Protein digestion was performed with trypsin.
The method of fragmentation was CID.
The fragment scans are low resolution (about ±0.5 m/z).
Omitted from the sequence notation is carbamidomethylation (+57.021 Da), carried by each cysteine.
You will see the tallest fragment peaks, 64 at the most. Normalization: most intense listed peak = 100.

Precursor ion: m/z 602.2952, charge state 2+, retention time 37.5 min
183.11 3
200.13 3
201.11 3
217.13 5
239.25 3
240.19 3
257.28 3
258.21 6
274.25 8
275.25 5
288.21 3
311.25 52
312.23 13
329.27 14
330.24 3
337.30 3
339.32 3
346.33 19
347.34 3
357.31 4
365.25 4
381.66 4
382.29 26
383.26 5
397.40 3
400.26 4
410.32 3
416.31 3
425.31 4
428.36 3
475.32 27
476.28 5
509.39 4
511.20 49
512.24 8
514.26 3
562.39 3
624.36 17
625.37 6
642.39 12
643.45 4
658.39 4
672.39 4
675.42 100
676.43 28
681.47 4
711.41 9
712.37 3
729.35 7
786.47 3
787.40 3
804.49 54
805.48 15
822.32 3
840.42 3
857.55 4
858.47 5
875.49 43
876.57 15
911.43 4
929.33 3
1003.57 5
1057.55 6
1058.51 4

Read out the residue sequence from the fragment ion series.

Neutral mass 1202.576 Da (precursor m/z 602.2952, 2+).

y ions, from the C-terminus, starting at water plus a proton (19.018):
y2 275.25: +256.23 = a mass that would fit K/Q + K/Q
y3 346.33: +71.08 = A
y4 475.32: +128.99 = E
y5 562.39: +87.07 = S
y6 675.42: +113.03 = L/I
y7 804.49: +129.07 = E
y8 875.49: +71.00 = A
y9 1003.57: +128.08 = K/Q
Last y ion to whole peptide (MH+): 200.01 = maybe A + E, or L/I + S, or T + V; order not shown

b series from the N-terminal end, starting value H+ (1.007):
b2 201.11: +200.10 = maybe A + E, or L/I + S, or T + V; order not shown
b4 400.26: +199.15 = maybe A + K/Q; order not shown
b6 642.39: +242.13 = maybe E + L/I, or K/Q + N; order not shown
b7 729.35: +86.96 = S

Combined: [gap 200.10](K/Q)AELSEA[gap 256.23]. These steps give only the mass of each gap. L is written for L/I.

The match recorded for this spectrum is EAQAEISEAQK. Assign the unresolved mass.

The gap of 200.10 is EA, calculated 200.080.
The gap of 256.23 is QK, calculated 256.154.
Peptide mass: 1202.578 Da (calculated).

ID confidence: near certain, 99%
What each peak is: y6 = 675.42, y7 = 804.49, b3-H2O = 311.25, b5-H2O = 511.20, y8 = 875.49, y6 isotope = 676.43, y4 = 475.32, b4-H2O = 382.29, y3 = 346.33, b6-H2O = 624.36, y7 isotope = 805.48, y8 isotope = 876.57, b3 or y3-NH3 = 329.27, b6 = 642.39, b7-H2O = 711.41, b7 = 729.35, y2-NH3 = 258.21, y2 = 275.25, y4 isotope = 476.28, y9 = 1003.57, y6-NH3 = 658.39, b4 = 400.26, b6 isotope = 643.45, y8-H2O = 857.55, b9-H2O = 911.43, b2 = 201.11, y5 = 562.39, y7-NH3 = 787.40, y2-H2O = 257.28, b2-H2O = 183.11, b8-H2O = 840.42, y7-H2O = 786.47